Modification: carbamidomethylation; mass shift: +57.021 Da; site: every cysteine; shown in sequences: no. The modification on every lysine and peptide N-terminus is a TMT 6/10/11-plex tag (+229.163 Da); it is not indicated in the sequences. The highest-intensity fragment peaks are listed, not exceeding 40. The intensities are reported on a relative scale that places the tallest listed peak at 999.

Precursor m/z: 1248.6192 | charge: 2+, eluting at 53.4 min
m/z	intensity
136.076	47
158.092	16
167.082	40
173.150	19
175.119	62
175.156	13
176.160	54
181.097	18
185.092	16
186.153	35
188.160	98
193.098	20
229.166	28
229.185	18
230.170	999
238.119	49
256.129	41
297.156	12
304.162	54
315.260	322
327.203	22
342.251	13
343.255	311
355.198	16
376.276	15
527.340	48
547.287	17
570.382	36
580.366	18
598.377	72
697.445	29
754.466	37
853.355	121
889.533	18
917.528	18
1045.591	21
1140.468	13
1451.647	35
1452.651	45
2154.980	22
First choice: IPSAVGYQPTLATDMGTMQ[Deamidated]ER
Assignment confidence: probable
Molecular formula: C104[13C]4H175N26[15N]O36S2
Calculated monoisotopic mass: 2495.2239 Da
Mass error: -0.0 ppm
Matched intensity: 86%
Backbone bonds with an ion: 11 of 20
Observed mass: 2495.224 Da
Order taken from the database: P2-S3, P9-L11, A12-D14, M15-Q19
Fragment matches: {"y1": 175.119, "y2": 304.162, "y7": 853.355, "y10": 1140.468, "y13": 1451.647, "b1": 343.255, "b3": 527.340, "b4": 598.377, "b5": 697.445, "b6": 754.466, "b7": 917.528, "b8": 1045.591, "y1-NH3": 158.092, "b4-H2O": 580.366, "a1": 315.260, "a4": 570.382, "a7": 889.533, "int(PS-H2O)": 167.082, "int(PS)": 185.092, "int(PSA-H2O)": 238.119, "int(PSA)": 256.129, "int(PSAV)": 355.198, "imm Y": 136.076, "cleaved tag": 230.170, "y13 iso1": 1452.651}

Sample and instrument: Derived from Mus musculus. Sample conditions: strain: C57BL/6 background; material: tibialis anterior muscle; health: mixed: healthy and Duchenne muscular dystrophy models; multiplexed genotypes: wild type, mdx, mdx52 (3 mice each); fraction: IEF fraction 26. Proteins were proteolysed with trypsin. The instrument in this experiment was Q Exactive; ions were fragmented by HCD.